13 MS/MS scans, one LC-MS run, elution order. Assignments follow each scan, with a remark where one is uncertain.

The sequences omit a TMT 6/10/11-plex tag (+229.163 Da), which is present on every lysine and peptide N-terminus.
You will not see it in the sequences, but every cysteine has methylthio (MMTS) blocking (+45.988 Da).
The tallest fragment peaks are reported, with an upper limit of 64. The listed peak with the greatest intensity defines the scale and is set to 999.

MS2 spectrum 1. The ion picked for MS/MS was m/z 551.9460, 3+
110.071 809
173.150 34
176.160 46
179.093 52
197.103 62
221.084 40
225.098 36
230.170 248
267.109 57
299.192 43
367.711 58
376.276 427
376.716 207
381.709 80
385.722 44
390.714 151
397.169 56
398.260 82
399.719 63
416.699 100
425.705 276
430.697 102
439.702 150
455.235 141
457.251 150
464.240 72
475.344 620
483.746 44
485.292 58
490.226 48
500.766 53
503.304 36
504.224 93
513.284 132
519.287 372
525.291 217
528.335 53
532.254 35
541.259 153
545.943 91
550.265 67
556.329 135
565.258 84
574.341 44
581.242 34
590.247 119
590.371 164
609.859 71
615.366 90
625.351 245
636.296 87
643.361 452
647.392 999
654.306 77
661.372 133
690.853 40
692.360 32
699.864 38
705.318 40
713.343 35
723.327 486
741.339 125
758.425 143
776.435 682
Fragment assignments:
m/z 376.276: y_1
m/z 475.344: y_2
m/z 590.371: y_3
m/z 647.392: y_4
m/z 776.435: y_5
m/z 457.251: y_6²⁺
m/z 500.766: y_7²⁺
m/z 397.169: b_1
m/z 654.306: b_4
m/z 741.339: b_5
m/z 439.702: b_6²⁺
m/z 504.224: b_7²⁺
m/z 590.247: b_9²⁺
m/z 758.425: y_5-H2O
m/z 398.260: b_2-H3PO4
m/z 485.292: b_3-H3PO4
m/z 565.258: b_3-H2O
m/z 556.329: b_4-H3PO4
m/z 636.296: b_4-H2O
m/z 643.361: b_5-H3PO4
m/z 723.327: b_5-H2O
m/z 390.714: b_6-H3PO4²⁺
m/z 430.697: b_6-H2O²⁺
m/z 455.235: b_7-H3PO4²⁺
m/z 483.746: b_8-H3PO4²⁺
m/z 541.259: b_9-H3PO4²⁺
m/z 581.242: b_9-H2O²⁺
m/z 713.343: a_5
m/z 519.287: p-H3PO4³⁺
m/z 545.943: p-H2O³⁺
m/z 197.103: SH-CO internal
m/z 225.098: SH internal
m/z 267.109: HE internal
m/z 110.071: H immonium
m/z 230.170: tag ion
Top candidate: S(ph)VSASHEGDVK
Conf.: 0.99
Calculated mass: 1652.8177 Da
Cleavages seen: 8 of 10
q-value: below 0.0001
Species: Mus musculus

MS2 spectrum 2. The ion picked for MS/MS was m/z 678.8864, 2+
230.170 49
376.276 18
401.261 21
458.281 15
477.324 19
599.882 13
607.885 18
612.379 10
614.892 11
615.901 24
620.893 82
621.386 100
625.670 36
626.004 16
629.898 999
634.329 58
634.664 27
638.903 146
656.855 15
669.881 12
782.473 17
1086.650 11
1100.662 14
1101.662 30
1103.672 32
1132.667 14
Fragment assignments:
m/z 376.276: y_1
m/z 477.324: y_2
m/z 458.281: b_2
m/z 401.261: y_5-H3PO4²⁺
m/z 782.473: b_5-H3PO4
m/z 629.898: p-H3PO4²⁺
m/z 669.881: p-H2O²⁺
m/z 230.170: tag ion
Top candidate: IDRVS(ph)TK
Conf.: 0.95
Calculated mass: 1355.7580 Da
Cleavages seen: 3 of 6
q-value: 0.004
Species: Mus musculus

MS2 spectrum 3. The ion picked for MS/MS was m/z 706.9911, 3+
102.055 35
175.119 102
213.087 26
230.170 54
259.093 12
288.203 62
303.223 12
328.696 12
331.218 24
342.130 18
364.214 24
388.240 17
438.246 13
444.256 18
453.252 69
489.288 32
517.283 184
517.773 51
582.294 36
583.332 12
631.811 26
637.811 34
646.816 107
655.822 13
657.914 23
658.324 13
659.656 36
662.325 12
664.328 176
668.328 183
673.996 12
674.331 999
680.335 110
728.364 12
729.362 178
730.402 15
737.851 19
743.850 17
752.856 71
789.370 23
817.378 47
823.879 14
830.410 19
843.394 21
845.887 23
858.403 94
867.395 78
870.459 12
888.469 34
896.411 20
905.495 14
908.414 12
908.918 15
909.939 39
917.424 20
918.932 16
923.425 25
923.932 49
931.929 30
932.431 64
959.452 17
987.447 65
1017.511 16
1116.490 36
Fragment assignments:
m/z 175.119: y_1
m/z 288.203: y_2
m/z 331.218: b_1
m/z 388.240: b_2
m/z 517.283: b_3
m/z 729.362: b_5
m/z 858.403: b_6
m/z 987.447: b_7
m/z 1116.490: b_8
m/z 789.370: b_12²⁺
m/z 444.256: y_4-H3PO4
m/z 905.495: y_8-H3PO4
m/z 453.252: y_8-H3PO4²⁺
m/z 517.773: y_9-H3PO4²⁺
m/z 582.294: y_10-H3PO4²⁺
m/z 646.816: y_11-H3PO4²⁺
m/z 752.856: y_13-H3PO4²⁺
m/z 817.378: y_14-H3PO4²⁺
m/z 845.887: y_15-H3PO4²⁺
m/z 823.879: b_13-H3PO4²⁺
m/z 867.395: b_14-H3PO4²⁺
m/z 923.932: b_15-H3PO4²⁺
m/z 303.223: a_1
m/z 489.288: a_3
m/z 830.410: a_6
m/z 959.452: a_7
m/z 674.331: p-H3PO4³⁺
m/z 213.087: PD internal
m/z 259.093: EE internal
m/z 342.130: EPD internal
m/z 102.055: E immonium
m/z 230.170: tag ion
Top candidate: TGEPDEEEGTFRS(ph)SIR
Conf.: 0.50
Could also be: TGEPDEEEGTFRSS(ph)IR (confidence 0.45)
The doubt is over which residue is modified.
Species: Mus musculus

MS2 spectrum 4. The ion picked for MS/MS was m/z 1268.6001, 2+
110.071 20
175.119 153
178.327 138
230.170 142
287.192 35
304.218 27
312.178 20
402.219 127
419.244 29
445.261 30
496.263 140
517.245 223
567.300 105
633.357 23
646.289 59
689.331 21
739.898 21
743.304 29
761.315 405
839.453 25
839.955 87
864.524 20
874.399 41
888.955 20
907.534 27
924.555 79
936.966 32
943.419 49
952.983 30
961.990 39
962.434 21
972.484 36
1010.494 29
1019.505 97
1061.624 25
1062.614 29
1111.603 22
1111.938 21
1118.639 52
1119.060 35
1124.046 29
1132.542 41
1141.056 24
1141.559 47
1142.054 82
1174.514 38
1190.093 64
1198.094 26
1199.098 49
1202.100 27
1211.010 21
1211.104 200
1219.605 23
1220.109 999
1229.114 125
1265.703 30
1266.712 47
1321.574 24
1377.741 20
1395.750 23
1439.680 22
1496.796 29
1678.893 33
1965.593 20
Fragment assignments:
m/z 175.119: y_1
m/z 312.178: y_2
m/z 496.263: y_4
m/z 567.300: y_5
m/z 924.555: y_6
m/z 1061.624: y_7
m/z 1118.639: y_8
m/z 1265.703: y_9
m/z 633.357: y_9²⁺
m/z 287.192: b_1
m/z 402.219: b_2
m/z 517.245: b_3
m/z 646.289: b_4
m/z 761.315: b_5
m/z 874.399: b_6
m/z 907.534: y_6-NH3
m/z 839.453: y_13-H3PO4²⁺
m/z 743.304: b_5-H2O
m/z 943.419: b_7-H3PO4
m/z 1219.605: p-H3PO4²⁺
m/z 110.071: H immonium
m/z 230.170: tag ion
m/z 1266.712: y_9 M+1
Top candidate: GDDEDIS(ph)TEFGHKAPSHR
Conf.: 0.85
Could also be: GDDEDIST(ph)EFGHKAPSHR (confidence 0.10)
The doubt is over which residue is modified.
Calculated mass: 2535.1797 Da
Cleavages seen: 14 of 17
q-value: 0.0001
Species: Mus musculus

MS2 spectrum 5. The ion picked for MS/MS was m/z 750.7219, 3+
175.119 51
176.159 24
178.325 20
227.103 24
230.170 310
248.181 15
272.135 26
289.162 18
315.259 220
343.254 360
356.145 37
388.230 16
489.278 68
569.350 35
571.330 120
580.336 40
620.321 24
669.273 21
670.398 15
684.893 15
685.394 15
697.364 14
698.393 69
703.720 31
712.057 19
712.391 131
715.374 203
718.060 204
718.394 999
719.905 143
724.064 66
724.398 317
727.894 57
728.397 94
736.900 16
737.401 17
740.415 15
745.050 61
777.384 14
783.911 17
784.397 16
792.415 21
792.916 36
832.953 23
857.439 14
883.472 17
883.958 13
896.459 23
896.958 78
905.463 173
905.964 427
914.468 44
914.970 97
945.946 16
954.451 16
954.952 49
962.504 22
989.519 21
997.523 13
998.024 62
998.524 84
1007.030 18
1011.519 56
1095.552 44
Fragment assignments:
m/z 175.119: y_1
m/z 289.162: y_2
m/z 388.230: y_3
m/z 489.278: y_4
m/z 715.374: y_6
m/z 620.321: y_8²⁺
m/z 954.451: y_14²⁺
m/z 343.254: b_1
m/z 569.350: b_3
m/z 698.393: b_4
m/z 1011.519: b_7
m/z 684.893: b_8²⁺
m/z 272.135: y_2-NH3
m/z 697.364: y_6-H2O
m/z 784.397: y_7-H3PO4
m/z 571.330: y_8-H3PO4²⁺
m/z 727.894: y_11-H3PO4²⁺
m/z 792.415: y_12-H3PO4²⁺
m/z 905.463: y_14-H3PO4²⁺
m/z 945.946: y_14-NH3²⁺
m/z 315.259: a_1
m/z 670.398: a_4
m/z 718.060: p-H3PO4³⁺
m/z 745.050: p-NH3³⁺
m/z 356.145: PEE internal
m/z 669.273: PEEPTD internal
m/z 230.170: tag ion
m/z 685.394: b_8²⁺ M+1
m/z 728.397: y_11-H3PO4²⁺ M+1
m/z 792.916: y_12-H3PO4²⁺ M+1
Top candidate: IPEEPTDKS(ph)PETVNR
Conf.: 0.99
Calculated mass: 2249.1346 Da
Cleavages seen: 10 of 14
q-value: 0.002
Species: Mus musculus

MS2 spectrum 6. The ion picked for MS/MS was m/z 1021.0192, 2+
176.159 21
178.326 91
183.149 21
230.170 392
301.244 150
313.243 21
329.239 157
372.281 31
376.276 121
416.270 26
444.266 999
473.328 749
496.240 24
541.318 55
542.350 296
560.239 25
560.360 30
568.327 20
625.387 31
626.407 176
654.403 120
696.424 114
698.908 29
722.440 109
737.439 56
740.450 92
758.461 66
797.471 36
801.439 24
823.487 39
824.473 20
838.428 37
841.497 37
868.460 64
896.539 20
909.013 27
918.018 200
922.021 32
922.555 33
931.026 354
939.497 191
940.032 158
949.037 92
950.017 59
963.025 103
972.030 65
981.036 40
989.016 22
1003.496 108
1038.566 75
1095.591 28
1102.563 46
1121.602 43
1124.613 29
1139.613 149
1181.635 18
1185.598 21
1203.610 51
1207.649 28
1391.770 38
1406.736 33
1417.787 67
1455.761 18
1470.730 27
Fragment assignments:
m/z 376.276: y_1
m/z 473.328: y_2
m/z 838.428: y_5
m/z 329.239: b_1
m/z 444.266: b_2
m/z 541.318: b_3
m/z 654.403: b_4
m/z 801.439: b_5
m/z 1003.496: b_7
m/z 1102.563: b_8
m/z 1203.610: b_9
m/z 542.350: y_3-H3PO4
m/z 740.450: y_5-H3PO4
m/z 841.497: y_6-H3PO4
m/z 737.439: b_5-CH4SO
m/z 824.473: b_6-CH4SO
m/z 939.497: b_7-CH4SO
m/z 1038.566: b_8-CH4SO
m/z 1139.613: b_9-CH4SO
m/z 1185.598: b_9-H2O
m/z 1470.730: b_12-H3PO4
m/z 301.244: a_1
m/z 416.270: a_2
m/z 626.407: a_4
m/z 972.030: p-H3PO4²⁺
m/z 989.016: p-CH4SO²⁺
m/z 560.239: PIM(ox)SD internal
m/z 230.170: tag ion
Top candidate: VDPIM(ox)SDVTPTS(ph)PK
Conf.: 0.65
Could also be: VDPIM(ox)SDVTPT(ph)SPK (confidence 0.30); VDPIM(ox)SDVT(ph)PTSPK (confidence 0.05)
The doubt is over which residue is modified.
Species: Mus musculus

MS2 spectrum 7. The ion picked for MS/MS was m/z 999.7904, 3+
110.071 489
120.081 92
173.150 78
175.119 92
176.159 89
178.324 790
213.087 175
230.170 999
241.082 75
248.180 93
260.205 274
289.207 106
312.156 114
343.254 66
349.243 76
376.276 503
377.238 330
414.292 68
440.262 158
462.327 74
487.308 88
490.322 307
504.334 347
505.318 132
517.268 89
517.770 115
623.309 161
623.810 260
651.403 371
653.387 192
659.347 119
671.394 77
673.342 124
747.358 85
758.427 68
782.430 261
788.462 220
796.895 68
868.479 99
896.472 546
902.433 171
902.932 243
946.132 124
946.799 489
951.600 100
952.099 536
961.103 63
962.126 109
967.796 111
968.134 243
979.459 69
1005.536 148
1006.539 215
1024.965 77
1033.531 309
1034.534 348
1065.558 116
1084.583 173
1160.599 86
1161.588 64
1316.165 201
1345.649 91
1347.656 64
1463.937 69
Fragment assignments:
m/z 376.276: y_1
m/z 504.334: y_2
m/z 651.403: y_3
m/z 788.462: y_4
m/z 377.238: b_1
m/z 490.322: b_2
m/z 653.387: b_3
m/z 782.430: b_4
m/z 896.472: b_5
m/z 1033.531: b_6
m/z 517.268: b_6²⁺
m/z 623.309: b_8²⁺
m/z 487.308: y_2-NH3
m/z 349.243: a_1
m/z 462.327: a_2
m/z 868.479: a_5
m/z 1005.536: a_6
m/z 312.156: PDV internal
m/z 110.071: H immonium
m/z 120.081: F immonium
m/z 230.170: tag ion
m/z 517.770: b_6²⁺ M+1
m/z 1034.534: b_6 M+1
Top candidate: FIYENHPDVFS(ph)DSSM(ox)DHFQK
Conf.: 0.40
Could also be: FIYENHPDVFSDS(ph)SM(ox)DHFQK (confidence 0.40); FIYENHPDVFSDSS(ph)M(ox)DHFQK (confidence 0.20)
The doubt is over which residue is modified.
Species: Mus musculus

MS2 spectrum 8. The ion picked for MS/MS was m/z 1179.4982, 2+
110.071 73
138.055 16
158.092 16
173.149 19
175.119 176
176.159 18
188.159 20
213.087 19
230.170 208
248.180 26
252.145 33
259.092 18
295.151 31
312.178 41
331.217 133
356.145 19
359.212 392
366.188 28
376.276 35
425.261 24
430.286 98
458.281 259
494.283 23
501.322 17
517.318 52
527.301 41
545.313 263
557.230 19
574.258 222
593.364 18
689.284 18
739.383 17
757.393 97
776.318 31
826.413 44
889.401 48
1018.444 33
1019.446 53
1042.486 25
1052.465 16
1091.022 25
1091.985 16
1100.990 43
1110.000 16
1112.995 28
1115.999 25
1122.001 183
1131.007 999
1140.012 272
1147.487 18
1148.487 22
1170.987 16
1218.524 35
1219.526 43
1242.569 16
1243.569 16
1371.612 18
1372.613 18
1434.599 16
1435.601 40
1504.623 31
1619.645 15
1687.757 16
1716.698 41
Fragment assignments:
m/z 175.119: y_1
m/z 312.178: y_2
m/z 425.261: y_3
m/z 574.258: y_4
m/z 689.284: y_5
m/z 776.318: y_6
m/z 889.401: y_7
m/z 1018.444: y_8
m/z 1147.487: y_9
m/z 1218.524: y_10
m/z 1434.599: y_12
m/z 359.212: b_1
m/z 458.281: b_2
m/z 545.313: b_3
m/z 757.393: b_5
m/z 158.092: y_1-NH3
m/z 295.151: y_2-NH3
m/z 557.230: y_4-NH3
m/z 527.301: b_3-H2O
m/z 739.383: b_5-H2O
m/z 826.413: b_6-H3PO4
m/z 1042.486: b_8-H3PO4
m/z 1242.569: b_10-H3PO4
m/z 1371.612: b_11-H3PO4
m/z 331.217: a_1
m/z 430.286: a_2
m/z 517.318: a_3
m/z 1170.987: p-NH3²⁺
m/z 213.087: PD internal
m/z 259.092: EE internal
m/z 110.071: H immonium
m/z 230.170: tag ion
m/z 1148.487: y_9 M+1
m/z 1219.526: y_10 M+1
m/z 1243.569: b_10-H3PO4 M+1
m/z 1372.613: b_11-H3PO4 M+1
Top candidate: EVSPDS(ph)SEAEELSDCLHR
Conf.: 0.95
Calculated mass: 2356.9755 Da
Cleavages seen: 15 of 17
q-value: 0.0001
Species: Mus musculus

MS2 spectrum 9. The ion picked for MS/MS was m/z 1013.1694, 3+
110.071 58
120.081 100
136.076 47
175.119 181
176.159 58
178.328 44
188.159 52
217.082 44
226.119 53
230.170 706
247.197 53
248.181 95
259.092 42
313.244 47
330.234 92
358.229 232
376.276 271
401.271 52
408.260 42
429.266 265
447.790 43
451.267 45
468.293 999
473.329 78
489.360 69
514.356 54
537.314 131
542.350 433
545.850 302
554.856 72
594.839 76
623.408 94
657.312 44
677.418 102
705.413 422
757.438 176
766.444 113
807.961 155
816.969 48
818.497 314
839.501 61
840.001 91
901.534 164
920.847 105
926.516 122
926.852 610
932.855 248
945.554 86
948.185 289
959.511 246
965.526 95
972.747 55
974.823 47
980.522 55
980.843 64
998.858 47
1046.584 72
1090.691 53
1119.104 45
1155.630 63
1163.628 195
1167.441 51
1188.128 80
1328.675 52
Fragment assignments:
m/z 175.119: y_1
m/z 468.293: y_4
m/z 594.839: y_8²⁺
m/z 358.229: b_1
m/z 429.266: b_2
m/z 542.350: b_3
m/z 705.413: b_4
m/z 818.497: b_5
m/z 965.526: b_6
m/z 1328.675: b_9
m/z 451.267: y_4-NH3
m/z 537.314: y_5-H3PO4
m/z 447.790: y_6-H3PO4²⁺
m/z 1090.691: y_8-H3PO4
m/z 545.850: y_8-H3PO4²⁺
m/z 901.534: b_6-CH4SO
m/z 1163.628: b_8-CH4SO
m/z 330.234: a_1
m/z 401.271: a_2
m/z 514.356: a_3
m/z 677.418: a_4
m/z 217.082: DT internal
m/z 226.119: PQ internal
m/z 120.081: F immonium
m/z 136.076: Y immonium
m/z 230.170: tag ion
Top candidate: QALYLM(ox)FDTPQES(ph)PVKS(ph)PPVR
Conf.: 0.85
Could also be: QALYLM(ox)FDT(ph)PQESPVKS(ph)PPVR (confidence 0.15)
The doubt is over which residue is modified.
Calculated mass: 3036.4839 Da
Cleavages seen: 10 of 20
Species: Mus musculus

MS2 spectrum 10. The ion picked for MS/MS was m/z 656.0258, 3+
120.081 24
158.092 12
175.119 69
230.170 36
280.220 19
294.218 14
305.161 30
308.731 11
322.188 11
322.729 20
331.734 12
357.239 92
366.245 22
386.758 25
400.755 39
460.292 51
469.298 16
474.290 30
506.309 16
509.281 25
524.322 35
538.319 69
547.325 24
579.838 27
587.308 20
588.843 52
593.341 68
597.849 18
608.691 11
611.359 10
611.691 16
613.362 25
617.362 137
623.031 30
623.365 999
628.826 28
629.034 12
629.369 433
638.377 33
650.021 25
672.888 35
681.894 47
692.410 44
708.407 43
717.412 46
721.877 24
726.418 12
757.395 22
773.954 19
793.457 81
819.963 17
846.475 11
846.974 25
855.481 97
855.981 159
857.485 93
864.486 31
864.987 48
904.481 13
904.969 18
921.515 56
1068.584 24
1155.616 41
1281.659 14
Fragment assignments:
m/z 175.119: y_1
m/z 322.188: y_2
m/z 506.309: y_4
m/z 593.341: y_5
m/z 692.410: y_6
m/z 793.457: y_7
m/z 921.515: y_8
m/z 1068.584: y_9
m/z 1155.616: y_10
m/z 294.218: b_1²⁺
m/z 322.729: b_2²⁺
m/z 587.308: b_6²⁺
m/z 158.092: y_1-NH3
m/z 305.161: y_2-NH3
m/z 904.481: y_8-NH3
m/z 1281.659: y_12-H3PO4
m/z 357.239: b_3-H3PO4²⁺
m/z 400.755: b_4-H3PO4²⁺
m/z 474.290: b_5-H3PO4²⁺
m/z 538.319: b_6-H3PO4²⁺
m/z 588.843: b_7-H3PO4²⁺
m/z 628.826: b_7-H2O²⁺
m/z 638.377: b_8-H3PO4²⁺
m/z 681.894: b_9-H3PO4²⁺
m/z 721.877: b_9-H2O²⁺
m/z 717.412: b_10-H3PO4²⁺
m/z 757.395: b_10-H2O²⁺
m/z 773.954: b_11-H3PO4²⁺
m/z 623.365: p-H3PO4³⁺
m/z 650.021: p-H2O³⁺
m/z 120.081: F immonium
m/z 230.170: tag ion
Top candidate: KGS(ph)SFQTVSALFR
Conf.: 0.95
Calculated mass: 1965.0491 Da
Cleavages seen: 11 of 12
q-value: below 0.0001

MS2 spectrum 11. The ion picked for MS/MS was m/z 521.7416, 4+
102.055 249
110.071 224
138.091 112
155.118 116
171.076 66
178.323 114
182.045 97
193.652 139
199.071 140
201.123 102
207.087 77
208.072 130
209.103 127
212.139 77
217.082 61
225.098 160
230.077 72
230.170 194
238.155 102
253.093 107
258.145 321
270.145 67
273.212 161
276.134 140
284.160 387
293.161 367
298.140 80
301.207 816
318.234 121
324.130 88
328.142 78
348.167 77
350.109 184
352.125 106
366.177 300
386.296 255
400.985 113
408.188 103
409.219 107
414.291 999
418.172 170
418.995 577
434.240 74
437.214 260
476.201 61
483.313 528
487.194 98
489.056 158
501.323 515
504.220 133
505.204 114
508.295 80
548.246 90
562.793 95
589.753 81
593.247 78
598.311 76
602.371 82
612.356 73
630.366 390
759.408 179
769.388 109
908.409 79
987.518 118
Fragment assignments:
m/z 301.207: b_1
m/z 414.291: b_2
m/z 501.323: b_3
m/z 630.366: b_4
m/z 759.408: b_5
m/z 987.518: b_7
m/z 562.793: b_8²⁺
m/z 598.311: b_9²⁺
m/z 769.388: b_12²⁺
m/z 201.123: y_2-H3PO4
m/z 483.313: b_3-H2O
m/z 612.356: b_4-H2O
m/z 273.212: a_1
m/z 386.296: a_2
m/z 602.371: a_4
m/z 199.071: SE-H2O internal
m/z 209.103: HA internal
m/z 217.082: SE internal
m/z 225.098: DH-CO internal
m/z 230.077: ND internal
m/z 253.093: DH internal
m/z 324.130: DHA internal
m/z 366.177: LDH internal
m/z 437.214: LDHA internal
m/z 102.055: E immonium
m/z 110.071: H immonium
m/z 230.170: tag ion
Top candidate: AISEELDHALNDM(ox)TS(ph)I
Conf.: 0.75
Could also be: AISEELDHALNDM(ox)T(ph)SI (confidence 0.25)
The doubt is over which residue is modified.
Species: Mus musculus

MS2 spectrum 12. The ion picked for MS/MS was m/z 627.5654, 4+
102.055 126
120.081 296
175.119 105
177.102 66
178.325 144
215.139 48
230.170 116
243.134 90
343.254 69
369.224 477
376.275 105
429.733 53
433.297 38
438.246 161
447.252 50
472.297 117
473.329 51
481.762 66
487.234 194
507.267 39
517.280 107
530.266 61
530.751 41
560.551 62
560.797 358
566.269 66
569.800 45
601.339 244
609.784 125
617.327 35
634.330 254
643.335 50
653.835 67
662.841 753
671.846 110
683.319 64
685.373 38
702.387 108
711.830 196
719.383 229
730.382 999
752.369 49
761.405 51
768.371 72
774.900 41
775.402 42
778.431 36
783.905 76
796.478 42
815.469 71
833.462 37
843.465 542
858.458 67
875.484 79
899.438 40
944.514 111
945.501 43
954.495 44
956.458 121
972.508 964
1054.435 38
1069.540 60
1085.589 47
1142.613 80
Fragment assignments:
m/z 175.119: y_1
m/z 369.224: y_3
m/z 487.234: y_8²⁺
m/z 530.751: y_9²⁺
m/z 566.269: y_10²⁺
m/z 609.784: y_11²⁺
m/z 683.319: y_12²⁺
m/z 711.830: y_13²⁺
m/z 768.371: y_14²⁺
m/z 343.254: b_1
m/z 472.297: b_2
m/z 601.339: b_3
m/z 730.382: b_4
m/z 843.465: b_5
m/z 972.508: b_6
m/z 1085.589: b_7
m/z 1142.613: b_8
m/z 438.246: y_4-H3PO4
m/z 778.431: y_7-H3PO4
m/z 875.484: y_8-H3PO4
m/z 481.762: y_9-H3PO4²⁺
m/z 517.280: y_10-H3PO4²⁺
m/z 560.797: y_11-H3PO4²⁺
m/z 634.330: y_12-H3PO4²⁺
m/z 662.841: y_13-H3PO4²⁺
m/z 719.383: y_14-H3PO4²⁺
m/z 783.905: y_15-H3PO4²⁺
m/z 954.495: b_6-H2O
m/z 702.387: a_4
m/z 815.469: a_5
m/z 944.514: a_6
m/z 215.139: EL-CO internal
m/z 243.134: EL internal
m/z 102.055: E immonium
m/z 120.081: F immonium
m/z 230.170: tag ion
Top candidate: LEEELELGFSASPPSRS(ph)PPR
Conf.: 0.85
Could also be: LEEELELGFSASPPS(ph)RSPPR (confidence 0.15)
The doubt is over which residue is modified.
Calculated mass: 2506.2308 Da
Cleavages seen: 14 of 19
Species: Mus musculus

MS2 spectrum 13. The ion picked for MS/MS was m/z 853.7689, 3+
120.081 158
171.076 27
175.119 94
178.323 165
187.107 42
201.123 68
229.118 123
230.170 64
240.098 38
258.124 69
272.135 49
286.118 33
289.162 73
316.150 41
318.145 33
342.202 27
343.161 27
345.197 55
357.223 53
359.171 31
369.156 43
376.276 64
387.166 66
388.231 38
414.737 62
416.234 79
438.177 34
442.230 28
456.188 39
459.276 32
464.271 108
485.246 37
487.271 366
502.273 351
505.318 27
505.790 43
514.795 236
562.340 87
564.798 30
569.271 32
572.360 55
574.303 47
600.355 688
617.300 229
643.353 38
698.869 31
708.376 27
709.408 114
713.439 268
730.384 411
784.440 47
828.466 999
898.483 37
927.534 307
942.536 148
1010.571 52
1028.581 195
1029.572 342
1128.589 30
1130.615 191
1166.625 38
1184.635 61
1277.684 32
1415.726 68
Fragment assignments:
m/z 175.119: y_1
m/z 289.162: y_2
m/z 388.231: y_3
m/z 502.273: y_4
m/z 617.300: y_5
m/z 730.384: y_6
m/z 942.536: y_8
m/z 1029.572: y_9
m/z 1130.615: y_10
m/z 1277.684: y_11
m/z 345.197: b_1
m/z 416.234: b_2
m/z 487.271: b_3
m/z 600.355: b_4
m/z 713.439: b_5
m/z 828.466: b_6
m/z 927.534: b_7
m/z 1028.581: b_8
m/z 272.135: y_2-NH3
m/z 485.246: y_4-NH3
m/z 1010.571: b_8-H2O
m/z 1184.635: b_10-H3PO4
m/z 459.276: a_3
m/z 572.360: a_4
m/z 201.123: VT internal
m/z 229.118: ID internal
m/z 316.150: DVT internal
m/z 342.202: IID internal
m/z 343.161: LDN internal
m/z 442.230: VLDN internal
m/z 120.081: F immonium
m/z 230.170: tag ion
Top candidate: DAAIIDVTSS(ph)FTSLVLDNVNR
Conf.: 0.75
Could also be: DAAIIDVTS(ph)SFTSLVLDNVNR (confidence 0.25)
The doubt is over which residue is modified.

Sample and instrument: Derived from Mus musculus. Sample conditions: strain: C57BL/6J; material: quadriceps muscle; extract: TiO2 phosphopeptide enrichment (acetyl-lysine flow-through); sex: male; mixed groups: young, aged, aged + Corylin, pooled reference. The proteins underwent trypsin digestion. Acquisition instrument: Orbitrap Fusion Lumos.